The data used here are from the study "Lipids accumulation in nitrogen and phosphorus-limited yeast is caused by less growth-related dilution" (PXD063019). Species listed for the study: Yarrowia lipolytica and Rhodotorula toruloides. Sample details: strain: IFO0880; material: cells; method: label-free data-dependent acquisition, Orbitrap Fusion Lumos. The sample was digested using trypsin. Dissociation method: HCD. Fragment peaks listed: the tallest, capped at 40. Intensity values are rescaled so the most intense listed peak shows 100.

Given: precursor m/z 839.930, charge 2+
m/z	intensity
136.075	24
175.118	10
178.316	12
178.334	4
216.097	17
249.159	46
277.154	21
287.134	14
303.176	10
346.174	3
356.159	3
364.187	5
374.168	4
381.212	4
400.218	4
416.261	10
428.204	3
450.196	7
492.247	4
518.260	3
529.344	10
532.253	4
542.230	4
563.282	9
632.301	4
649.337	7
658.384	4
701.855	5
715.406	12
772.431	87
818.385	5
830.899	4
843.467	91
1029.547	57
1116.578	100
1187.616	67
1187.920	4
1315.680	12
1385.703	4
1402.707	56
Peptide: YISQASWAGGEIIQR, 0.99
Theoretical neutral mass: 1677.8475 Da; Bonds covered: 13 of 14; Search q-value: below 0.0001; Observed mass: 1677.845 Da
Labelled peaks: 136.075 imm Y, 175.118 y1+, 216.097 internal SQ, 249.159 a2+, 277.154 b2+, 287.134 internal SQA, 303.176 y2+, 346.174 b3-H2O+, 364.187 b3+, 374.168 internal SQAS, 400.218 internal ISQA, 416.261 y3+, 492.247 b4+, 529.344 y4+, 563.282 b5+, 632.301 b6-H2O+, 649.337 y12-H2O++, 658.384 y5+, 701.855 y13++, 715.406 y6+, 772.431 y7+, 818.385 b7-H2O+, 843.467 y8+, 1029.547 y9+, 1116.578 y10+, 1187.616 y11+, 1315.680 y12+, 1402.707 y13+